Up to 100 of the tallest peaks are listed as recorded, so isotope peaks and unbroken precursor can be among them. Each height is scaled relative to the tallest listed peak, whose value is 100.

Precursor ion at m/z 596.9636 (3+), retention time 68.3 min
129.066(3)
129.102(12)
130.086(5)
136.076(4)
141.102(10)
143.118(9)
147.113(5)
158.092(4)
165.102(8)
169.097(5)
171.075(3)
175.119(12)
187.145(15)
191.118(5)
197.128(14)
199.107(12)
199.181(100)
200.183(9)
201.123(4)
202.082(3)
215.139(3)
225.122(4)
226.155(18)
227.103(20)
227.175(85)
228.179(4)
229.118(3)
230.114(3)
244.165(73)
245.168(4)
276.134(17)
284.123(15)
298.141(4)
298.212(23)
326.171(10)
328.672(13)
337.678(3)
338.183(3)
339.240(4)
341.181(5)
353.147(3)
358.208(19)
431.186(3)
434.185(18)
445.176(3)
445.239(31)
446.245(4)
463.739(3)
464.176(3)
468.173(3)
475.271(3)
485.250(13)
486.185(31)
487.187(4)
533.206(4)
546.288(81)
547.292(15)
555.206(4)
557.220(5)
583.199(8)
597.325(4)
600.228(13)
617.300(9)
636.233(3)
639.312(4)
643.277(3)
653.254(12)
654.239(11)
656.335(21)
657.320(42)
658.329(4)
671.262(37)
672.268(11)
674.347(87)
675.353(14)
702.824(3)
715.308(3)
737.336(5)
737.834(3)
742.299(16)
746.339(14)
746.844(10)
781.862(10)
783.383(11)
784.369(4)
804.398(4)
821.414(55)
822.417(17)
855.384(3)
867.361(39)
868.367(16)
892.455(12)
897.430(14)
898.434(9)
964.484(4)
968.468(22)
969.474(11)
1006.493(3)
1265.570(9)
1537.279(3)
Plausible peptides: {"IIAPEGSDNAFQTSNPK": "secure"}
Chemical formula: C77H121N21O28
Error: -0.0 ppm
Bonds covered: 12 of 16
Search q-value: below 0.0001
Species: Escherichia coli
Neutral mass: 1787.869 Da
Order not fixed by the main ion series: P4-E5, G6-D8
Matched peaks: 147.11 y1; 244.17 y2; 358.21 y3; 445.24 y4; 546.29 y5; 674.35 y6; 337.68 y6(2+); 821.41 y7; 892.46 y8; 1006.49 y9; 1265.57 y12; 746.34 y14(2+); 781.86 y15(2+); 227.18 b2; 298.21 b3; 783.38 b8; 897.43 b9; 968.47 b10; 129.10 y1-H2O; 130.09 y1-NH3; 226.16 y2-H2O; 341.18 y3-NH3; 656.34 y6-H2O; 657.32 y6-NH3; 328.67 y6-H2O(2+); 737.34 y14-H2O(2+); 199.18 a2; 141.10 int. AP-CO; 169.10 int. AP; 199.11 int. PE-CO; 202.08 int. SN; 227.10 int. PE; 230.11 int. QT; 276.13 int. FQ; 284.12 int. PEG; 298.14 int. APE; 431.19 int. QTSN; 486.19 int. PEGSD; 600.23 int. PEGSDN; 200.18 a2+i; 228.18 b2+i; 245.17 y2+i; 446.25 y4+i; 487.19 int. PEGSD+i; 547.29 y5+i; 658.33 y6-NH3+i; 675.35 y6+i; 737.83 y14-H2O(2+)+i; 746.84 y14(2+)+i; 822.42 y7+i; 898.43 b9+i; 969.47 b10+i

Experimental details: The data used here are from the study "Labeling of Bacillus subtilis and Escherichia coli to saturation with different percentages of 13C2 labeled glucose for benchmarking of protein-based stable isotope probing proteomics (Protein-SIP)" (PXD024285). Organisms in this study: Escherichia coli and Bacillus subtilis subsp. subtilis 6051-HGW. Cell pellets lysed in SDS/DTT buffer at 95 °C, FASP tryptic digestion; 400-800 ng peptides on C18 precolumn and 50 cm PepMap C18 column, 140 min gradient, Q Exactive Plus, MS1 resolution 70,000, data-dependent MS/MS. Sample details: strain: K12; material: cells; medium: M9 minimal medium with glucose; treatment: glucose-2-13C labeling; dose: 0% 13C2 glucose (natural abundance). The digest was prepared with trypsin. Acquisition details: instrument Q Exactive Plus, fragmentation HCD.